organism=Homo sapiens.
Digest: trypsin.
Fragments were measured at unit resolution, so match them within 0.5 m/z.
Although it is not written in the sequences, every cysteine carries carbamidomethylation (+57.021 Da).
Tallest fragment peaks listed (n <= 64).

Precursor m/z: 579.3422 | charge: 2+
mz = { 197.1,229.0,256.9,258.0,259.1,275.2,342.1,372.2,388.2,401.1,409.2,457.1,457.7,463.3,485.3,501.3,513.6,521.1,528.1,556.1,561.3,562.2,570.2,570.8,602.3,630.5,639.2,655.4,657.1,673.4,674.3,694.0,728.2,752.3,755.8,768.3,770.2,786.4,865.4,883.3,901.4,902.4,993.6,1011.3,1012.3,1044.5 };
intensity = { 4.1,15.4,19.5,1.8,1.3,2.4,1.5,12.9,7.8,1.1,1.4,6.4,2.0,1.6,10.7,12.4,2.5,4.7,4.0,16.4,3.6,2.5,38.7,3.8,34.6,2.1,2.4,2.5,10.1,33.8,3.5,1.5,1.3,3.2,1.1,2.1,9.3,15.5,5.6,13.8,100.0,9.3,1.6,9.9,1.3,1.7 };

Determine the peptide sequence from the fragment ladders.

The 2+ precursor at m/z 579.3422 corresponds to a neutral mass of 1156.670 Da.

y ladder as read from the C-terminus, with water plus a proton (19.018) as the base:
y2 275.2: +256.2 = a gap consistent with K/Q + K/Q
y3 388.2: +113.0 = L/I
y4 501.3: +113.1 = L/I
y5 602.3: +101.0 = T
y6 673.4: +71.1 = A
y7 786.4: +113.0 = L/I
y8 901.4: +115.0 = D
End of the y ladder to MH+: 256.3 = a gap consistent with K/Q + K/Q

From the N-terminus, the b series, with one proton (1.007) as its origin:
b2 256.9: +255.9 = a gap consistent with K/Q + K/Q
b3 372.2: +115.3 = D
b4 485.3: +113.1 = L/I
b5 556.1: +70.8 = A
b6 657.1: +101.0 = T
b7 770.2: +113.1 = L/I
b8 883.3: +113.1 = L/I
b9 1011.3: +128.0 = K/Q
MH+ less water exceeds the last b ion by 128.4, corresponding to K/Q

What the steps support is <255.9>DLATLL(K/Q)(K/Q); they leave the rest open. Read L as L or I.

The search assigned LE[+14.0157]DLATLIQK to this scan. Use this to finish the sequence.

The gap of 255.9 is LE[+14.0157], calculated 256.142.
Total: 1156.670 Da calculated, 1156.670 Da from the precursor.

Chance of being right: 0.90
Marked peaks: y2 (275.2), y3 (388.2), y4 (501.3), y5 (602.3), y6 (673.4), y7 (786.4), y8 (901.4), b2 (256.9), b3 (372.2), b4 (485.3), b5 (556.1), b6 (657.1), b7 (770.2), b8 (883.3), b9 (1011.3), y6-H2O (655.4), y7-H2O (768.3), b6-H2O (639.2), b7-H2O (752.3), b8-H2O (865.4), a2 (229.0), a4 (457.1), p-H2O++ (570.2), y6 M+1 (674.3), y8 M+1 (902.4), b9 M+1 (1012.3)